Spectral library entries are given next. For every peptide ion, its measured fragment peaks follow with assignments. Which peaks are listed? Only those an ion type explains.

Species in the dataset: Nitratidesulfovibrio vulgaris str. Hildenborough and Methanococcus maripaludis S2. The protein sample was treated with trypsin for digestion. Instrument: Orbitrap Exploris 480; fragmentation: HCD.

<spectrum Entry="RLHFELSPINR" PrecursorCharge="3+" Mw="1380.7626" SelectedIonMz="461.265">
<moz>102.055 110.072 112.088 120.081 158.094 173.129 175.120 183.150 185.094 195.126 201.123 204.130 211.145 242.199 249.124 250.154 270.193 272.137 277.119 277.665 289.162 293.669 298.179 325.189 342.186 379.257 389.245 389.726 390.225 398.728 402.248 407.253 433.239 442.245 455.259 481.289 482.274 488.271 499.301 526.327 554.323 568.323 569.306 586.333 655.368 681.406 683.365 699.418 768.456 796.450 810.449 828.461 855.490 865.476 883.481 975.535</moz>
<intensity>6 6 4 68 1 2 9 5 1 1 4 12 3 2 6 29 6 5 8 21 10 5 2 2 72 8 5 2 3 18 18 82 10 10 4 2 10 1 100 6 12 2 5 66 9 3 51 46 3 7 6 17 4 5 6 4</intensity>
<label>"Imm-E" "Imm-H" "Imm-R-NH3" "Imm-F" "y1-NH3" "int. LS-CO" "y1" "int. PI-CO" "int. SP" "b3-H2O 2+" "int. LS" "b3 2+" "int. PI" "a2" "int. FE-CO" "y4 2+" "b2" "y2-NH3" "int. FE" "b4 2+" "y2" "y5 2+" "int. LSP" "int. PIN" "b5 2+" "a3" "b3-H2O" "b6-H2O 2+" "b3-NH3" "b6 2+" "y3" "b3" "b7-H2O 2+" "b7 2+" "p-H2O 3+" "y4-H2O" "y4-NH3" "y8 2+" "y4" "a4" "b4" "y5-H2O" "y5-NH3" "y5" "a5" "y6-H2O" "b5" "y6" "a6" "b6" "y7-H2O" "y7" "a7" "b7-H2O" "b7" "y8"</label>
</spectrum>
P(correct): 0.99

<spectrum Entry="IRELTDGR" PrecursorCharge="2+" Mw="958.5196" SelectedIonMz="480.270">
<moz>112.087 158.093 175.120 215.115 232.141 253.166 270.194 330.140 382.210 399.236 415.213 423.726 448.213 512.319 561.300 613.366 672.332 690.345 710.387 711.370 728.397 785.421 829.427</moz>
<intensity>5 5 9 7 100 12 4 2 6 4 5 5 3 4 6 4 4 22 2 3 100 7 10</intensity>
<label>"Imm-R-NH3" "y1-NH3" "y1" "y2-NH3" "y2" "b2-NH3" "b2" "y3-NH3" "b3-NH3" "b3" "y7-NH3 2+" "y7 2+" "y4" "b4" "y5" "b5" "y6-H2O" "y6" "b6-H2O" "b6-NH3" "b6" "b7" "y7-NH3"</label>
</spectrum>
P(correct): 0.99

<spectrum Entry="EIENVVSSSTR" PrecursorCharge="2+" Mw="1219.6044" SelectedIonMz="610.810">
<moz>102.055 158.093 175.119 186.124 214.119 215.139 225.124 226.082 243.134 244.093 276.168 325.151 343.163 354.167 363.198 372.175 450.233 468.210 469.194 486.219 537.263 557.298 585.289 618.324 619.311 636.332 735.400 849.445 960.484 978.487</moz>
<intensity>11 2 19 3 3 43 9 5 11 13 2 4 5 8 4 4 12 9 4 6 64 4 6 4 2 100 22 33 4 45</intensity>
<label>"a1" "y1-NH3" "y1" "int. NV-CO" "int. NV" "a2" "b2-H2O" "int. EN-H2O" "b2" "int. EN" "y2" "int. ENV-H2O" "int. ENV" "b3-H2O" "y3" "b3" "y4" "b4-H2O" "b4-NH3" "b4" "y5" "a5" "b5" "y6-H2O" "y6-NH3" "y6" "y7" "y8" "y9-H2O" "y9"</label>
</spectrum>
P(correct): 0.99

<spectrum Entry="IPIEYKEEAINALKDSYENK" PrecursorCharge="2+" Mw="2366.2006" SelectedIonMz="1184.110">
<moz>129.102 136.076 211.144 261.156 453.270 616.331 640.295 755.323 873.458 883.416 957.970 958.464 996.482 997.488 1002.508 1111.052 1127.567 1128.064 1175.116 1175.594 1181.581 1186.626 1365.714 1494.746 1623.778</moz>
<intensity>24 24 24 22 30 24 43 34 22 34 16 27 19 21 29 18 43 80 28 100 34 26 20 19 17</intensity>
<label>"y1-H2O" "Imm-Y" "b2" "y2" "b4" "b5" "y5" "y6" "b7" "y7" "y16 2+" "y16 2+ isotope" "y8" "y8 isotope" "b8" "b19 2+" "y19 2+" "y19 2+ isotope" "p-H2O 2+" "p-NH3 2+" "y10" "b10" "y12" "y13" "y14"</label>
</spectrum>
P(correct): 0.99